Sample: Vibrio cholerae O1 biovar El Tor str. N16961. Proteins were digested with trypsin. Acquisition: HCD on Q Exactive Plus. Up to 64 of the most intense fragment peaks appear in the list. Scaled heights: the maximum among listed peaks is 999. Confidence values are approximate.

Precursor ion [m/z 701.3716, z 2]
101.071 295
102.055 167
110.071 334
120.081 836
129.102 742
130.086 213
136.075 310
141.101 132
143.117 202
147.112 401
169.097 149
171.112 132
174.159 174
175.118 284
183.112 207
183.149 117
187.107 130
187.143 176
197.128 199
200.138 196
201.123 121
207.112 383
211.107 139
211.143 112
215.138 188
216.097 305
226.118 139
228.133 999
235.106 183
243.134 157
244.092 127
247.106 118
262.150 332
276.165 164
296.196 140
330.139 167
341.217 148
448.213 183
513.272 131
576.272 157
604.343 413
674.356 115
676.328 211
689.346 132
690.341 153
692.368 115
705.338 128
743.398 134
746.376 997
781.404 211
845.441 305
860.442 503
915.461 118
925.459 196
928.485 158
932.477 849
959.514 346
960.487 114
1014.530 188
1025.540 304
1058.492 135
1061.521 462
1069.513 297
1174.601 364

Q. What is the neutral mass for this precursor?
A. Take the m/z, subtract 1.00728, multiply what remains by 2, and you get 1400.729 Da.

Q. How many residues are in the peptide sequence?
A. It has 13 residues.

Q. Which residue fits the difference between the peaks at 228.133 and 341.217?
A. Difference 113.084, in line with leucine or isoleucine (L/I) (residue mass 113.084).

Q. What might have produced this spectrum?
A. LNLESVGLQADSR
Certainty: 0.99

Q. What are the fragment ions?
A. 101.071 is immonium Q, 102.055 is immonium E, 175.118 is y1, 200.138 is a2, 211.107 is b2-NH3, 228.133 is b2, 262.150 is y2, 341.217 is b3, 448.213 is y4, 576.272 is y5, 692.368 is parent-H2O++, 746.376 is y7, 845.441 is y8, 932.477 is y9, 1061.521 is y10, 1174.601 is y11

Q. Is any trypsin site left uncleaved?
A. Count: 0.

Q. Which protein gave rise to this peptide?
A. Soluble pyridine nucleotide transhydrogenase (sthA, P50529), residues 278 to 290.